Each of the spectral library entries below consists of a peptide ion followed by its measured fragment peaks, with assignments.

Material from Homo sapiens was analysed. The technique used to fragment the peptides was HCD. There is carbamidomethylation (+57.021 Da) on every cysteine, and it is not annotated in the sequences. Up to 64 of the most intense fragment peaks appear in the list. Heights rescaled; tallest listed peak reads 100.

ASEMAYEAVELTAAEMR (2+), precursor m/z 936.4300
#1 101.071,19.25
#2 102.055,20.72 (imm E)
#3 110.071,22.83
#4 120.081,59.13
#5 129.102,40.97
#6 130.065,16.99
#7 130.086,18.14
#8 133.043,13.53
#9 136.076,64.50 (imm Y)
#10 141.066,14.95 (b2-H2O)
#11 147.113,32.93
#12 159.076,19.90 (b2)
#13 159.091,42.65
#14 175.119,32.64 (y1)
#15 197.128,14.29 (internal LT-H2O)
#16 201.123,15.84 (internal VE-CO)
#17 215.139,13.75 (internal LT)
#18 216.097,22.42
#19 226.119,18.87
#20 229.118,26.95 (internal VE)
#21 233.165,14.23
#22 235.108,14.88 (internal AY)
#23 243.133,13.35 (internal EL)
#24 249.160,19.52
#25 270.108,46.56 (b3-H2O)
#26 274.119,20.90
#27 277.154,52.93
#28 283.143,25.98
#29 288.119,37.89 (b3)
#30 291.165,13.88
#31 293.113,13.00 (internal YE)
#32 306.161,32.42 (y2)
#33 311.141,24.06
#34 341.146,17.87
#35 348.122,15.41 (internal SEM)
#36 364.150,19.26 (internal AYE)
#37 398.170,16.83
#38 401.149,25.22 (b4-H2O)
#39 419.162,24.38 (b4)
#40 424.223,18.97
#41 435.195,14.72
#42 472.185,19.89 (b5-H2O)
#43 490.197,18.38 (b5)
#44 491.281,13.59
#45 506.237,26.42 (y4)
#46 514.211,14.76
#47 559.290,13.64
#48 577.273,32.30 (y5)
#49 620.801,13.68
#50 678.323,39.45 (y6)
#51 686.386,24.90
#52 791.407,51.81 (y7)
#53 878.060,16.28
#54 886.508,30.44
#55 920.451,100.00 (y8)
#56 1019.517,68.60 (y9)
#57 1086.604,19.89
#58 1090.555,85.40 (y10)
#59 1092.547,14.34
#60 1219.597,75.78 (y11)
#61 1296.758,29.79
#62 1382.662,67.72 (y12)
#63 1453.701,33.89 (y13)
#64 1454.681,19.90
Match confidence: high

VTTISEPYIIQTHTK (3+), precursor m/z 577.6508
#1 110.071,6.27 (imm H)
#2 128.107,35.67
#3 130.086,6.41 (y1-NH3)
#4 136.076,26.61 (imm Y)
#5 138.092,6.63
#6 155.118,6.17
#7 173.129,66.99 (a2)
#8 183.113,21.44 (b2-H2O)
#9 185.092,7.37 (internal TT-H2O)
#10 185.165,31.20
#11 187.144,81.20 (internal TI-CO)
#12 189.088,7.30 (internal SE-CO)
#13 201.124,45.75 (b2)
#14 203.103,8.11 (internal TT)
#15 213.160,28.00
#16 215.139,29.42 (internal TI)
#17 217.082,14.94 (internal SE)
#18 233.129,20.96 (internal PY-CO)
#19 239.115,8.88 (internal TH)
#20 248.161,12.76 (y2)
#21 261.124,24.17 (internal PY)
#22 266.150,11.09
#23 284.161,37.55 (b3-H2O)
#24 298.177,6.40
#25 302.171,11.18 (b3)
#26 308.972,6.00
#27 312.156,7.02
#28 314.135,7.69 (internal SEP)
#29 355.071,23.52
#30 367.206,6.23 (y3-H2O)
#31 374.208,12.55 (internal PYI)
#32 385.218,17.60 (y3)
#33 406.192,7.45
#34 413.203,9.85
#35 486.268,30.37 (y4)
#36 496.241,8.91
#37 532.620,8.28
#38 541.805,13.31 (y9-H2O^2+)
#39 550.810,94.68 (y9^2+)
#40 569.254,10.01
#41 595.310,11.38
#42 596.317,15.82 (y5-H2O)
#43 597.308,13.15
#44 606.325,10.39 (y10-H2O^2+)
#45 614.327,46.12 (y5)
#46 658.848,16.49 (y11^2+)
#47 692.360,6.50
#48 697.314,8.35
#49 709.398,10.16 (y6-H2O)
#50 710.390,7.32 (y6-NH3)
#51 727.410,95.36 (y6)
#52 756.356,6.94
#53 765.908,6.16 (y13^2+)
#54 822.484,6.38 (y7-H2O)
#55 840.494,44.46 (y7)
#56 844.385,30.40
#57 855.424,13.09
#58 943.454,47.75
#59 1003.558,20.41 (y8)
#60 1042.527,6.70
#61 1082.604,10.99 (y9-H2O)
#62 1100.611,100.00 (y9)
#63 1229.656,6.12 (y10)
#64 1316.686,35.40 (y11)
Match confidence: high

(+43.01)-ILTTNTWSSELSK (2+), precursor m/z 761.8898
#1 101.071,10.67
#2 102.055,8.65 (imm E)
#3 110.071,17.37
#4 120.081,43.29
#5 129.102,100.00 (a1)
#6 130.086,17.71 (y1-NH3)
#7 136.075,19.58
#8 143.117,4.82
#9 147.112,23.13 (y1)
#10 155.081,2.97
#11 157.097,93.26 (b1)
#12 159.091,13.78 (imm W)
#13 171.077,3.44
#14 171.113,3.18
#15 173.128,4.58 (internal LS-CO)
#16 175.119,10.96
#17 181.097,2.96
#18 185.092,14.76 (internal TT-H2O)
#19 185.165,8.91
#20 187.144,9.41 (internal LT-CO)
#21 197.128,5.05 (internal LT-H2O)
#22 199.106,2.93
#23 199.180,14.28
#24 201.122,10.74 (internal LS)
#25 203.102,4.30 (internal TT)
#26 213.158,4.97
#27 215.138,10.27 (internal LT)
#28 216.097,9.42 (internal TN)
#29 226.082,4.83
#30 227.176,8.47
#31 234.144,19.69 (y2)
#32 240.133,3.78
#33 248.161,3.45
#34 261.157,3.16
#35 270.180,37.82 (b2)
#36 284.195,4.30
#37 286.141,3.34
#38 288.135,3.54 (internal TW)
#39 298.177,2.89
#40 299.134,3.61
#41 310.212,3.11
#42 347.228,12.98 (y3)
#43 353.217,12.66 (b3-H2O)
#44 371.229,4.48 (b3)
#45 454.264,11.74 (b4-H2O)
#46 458.260,2.89 (y4-H2O)
#47 563.301,13.68 (y5)
#48 567.768,3.71 (y10-H2O^2+)
#49 609.798,3.85
#50 650.333,22.55 (y6)
#51 658.348,3.99
#52 686.329,2.96
#53 736.350,3.52
#54 836.413,25.12 (y7)
#55 937.454,11.57 (y8)
#56 1034.478,4.40 (y9-NH3)
#57 1051.502,16.65 (y9)
#58 1152.554,15.76 (y10)
#59 1153.543,5.18
#60 1175.545,4.96
#61 1236.581,4.49 (y11-NH3)
#62 1253.591,17.61 (y11)
#63 1366.685,3.68 (y12)
#64 1414.694,3.08
Match confidence: high